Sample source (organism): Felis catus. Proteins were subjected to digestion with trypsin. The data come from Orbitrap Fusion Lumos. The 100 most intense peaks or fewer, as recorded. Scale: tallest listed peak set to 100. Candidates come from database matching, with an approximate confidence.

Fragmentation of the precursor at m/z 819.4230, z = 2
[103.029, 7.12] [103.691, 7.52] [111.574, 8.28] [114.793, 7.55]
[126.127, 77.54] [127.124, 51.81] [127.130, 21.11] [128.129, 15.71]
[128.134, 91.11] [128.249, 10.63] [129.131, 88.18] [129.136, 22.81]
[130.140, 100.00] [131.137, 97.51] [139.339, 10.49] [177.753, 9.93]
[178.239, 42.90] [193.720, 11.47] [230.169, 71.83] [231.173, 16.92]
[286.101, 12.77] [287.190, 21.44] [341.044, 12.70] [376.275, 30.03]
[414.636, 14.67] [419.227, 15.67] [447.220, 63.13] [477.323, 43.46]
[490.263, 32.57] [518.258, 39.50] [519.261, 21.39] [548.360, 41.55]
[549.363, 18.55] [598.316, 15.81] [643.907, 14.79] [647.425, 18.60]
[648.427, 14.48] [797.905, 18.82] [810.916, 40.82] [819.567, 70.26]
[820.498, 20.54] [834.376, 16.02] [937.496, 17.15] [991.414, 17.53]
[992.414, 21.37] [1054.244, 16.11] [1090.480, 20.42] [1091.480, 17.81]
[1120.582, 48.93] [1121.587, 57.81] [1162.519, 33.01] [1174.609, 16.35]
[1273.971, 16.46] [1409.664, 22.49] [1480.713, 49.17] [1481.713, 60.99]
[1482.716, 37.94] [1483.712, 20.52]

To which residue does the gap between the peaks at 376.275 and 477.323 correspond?
The distance between the peaks is 101.048, which fits the residue mass of threonine (T), 101.048.

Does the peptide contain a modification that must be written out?
Yes, modified as follows: a TMT 6/10/11-plex tag on the N-terminus, carbamidomethylation on C2, carbamidomethylation on C6 and a TMT 6/10/11-plex tag on K11.

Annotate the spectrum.
ion	m/z
y1	376.275
y2	477.323
y3	548.360
y4	647.425
y8	1120.582
b1	287.190
b2	447.220
b3	518.258
b7	991.414
b8	1090.480
a2	419.227
a3	490.263
cleaved tag	230.169
reporter	126.127
reporter	127.124
reporter	127.130
reporter	128.129
reporter	128.134
reporter	129.131
reporter	129.136
reporter	130.140
reporter	131.137
cleaved tag iso1	231.173
b3 iso1	519.261
y3 iso1	549.363
y4 iso1	648.427
b7 iso1	992.414
b8 iso1	1091.480
y8 iso1	1121.587

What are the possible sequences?
(tmt)-GC(cam)APSC(cam)EVATK(tmt) - 99%

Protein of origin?
UPAR/Ly6 domain-containing protein (LOC102899673, A0ABI7VXQ9), residues 67 to 77.